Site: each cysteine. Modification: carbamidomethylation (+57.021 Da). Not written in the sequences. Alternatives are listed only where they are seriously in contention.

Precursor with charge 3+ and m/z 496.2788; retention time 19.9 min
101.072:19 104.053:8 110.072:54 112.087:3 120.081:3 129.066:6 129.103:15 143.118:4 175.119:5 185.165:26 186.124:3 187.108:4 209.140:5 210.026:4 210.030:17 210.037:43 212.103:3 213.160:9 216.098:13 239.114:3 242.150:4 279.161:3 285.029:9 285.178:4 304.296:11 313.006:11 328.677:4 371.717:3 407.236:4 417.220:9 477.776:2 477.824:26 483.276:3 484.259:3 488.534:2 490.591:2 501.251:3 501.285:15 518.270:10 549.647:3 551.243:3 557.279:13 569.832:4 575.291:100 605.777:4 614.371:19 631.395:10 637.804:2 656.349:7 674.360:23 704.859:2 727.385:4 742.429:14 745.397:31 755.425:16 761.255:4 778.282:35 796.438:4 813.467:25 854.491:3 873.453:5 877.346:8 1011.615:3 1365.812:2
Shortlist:
1. KLMQIQAVGTQNR: 0.99
Modified residues: none
Formula: C62H111N21O19S
Theoretical neutral mass: 1485.8086 Da
Precursor mass error: +4.0 ppm
Intensity explained: 47%
Bond coverage: 8 of 12
Taxon: Homo sapiens
Precursor neutral mass: 1485.815 Da
Stretches of unproven order: K1-Q4, Q11-N12
Explained peaks: {"175.119": "y1+", "417.220": "y3+", "518.270": "y4+", "575.291": "y5+", "674.360": "y6+", "745.397": "y7+", "873.453": "y8+", "501.285": "b4+", "614.371": "b5+", "742.429": "b6+", "371.717": "b6++", "813.467": "b7+", "407.236": "b7++", "557.279": "y5-H2O+", "656.349": "y6-H2O+", "328.677": "y6-H2O++", "727.385": "y7-H2O+", "483.276": "b4-H2O+", "484.259": "b4-NH3+", "796.438": "b7-NH3+", "242.150": "int. QI", "501.251": "int. MQIQ", "101.072": "Q immonium", "104.053": "M immonium", "112.087": "R-NH3 immonium"}

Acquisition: The biological material was derived from Homo sapiens. Experimental condition: strain: U2OS; material: cells; method: Q Exactive HF; fraction: F6. The protease used was trypsin. Note that fragmentation was by HCD.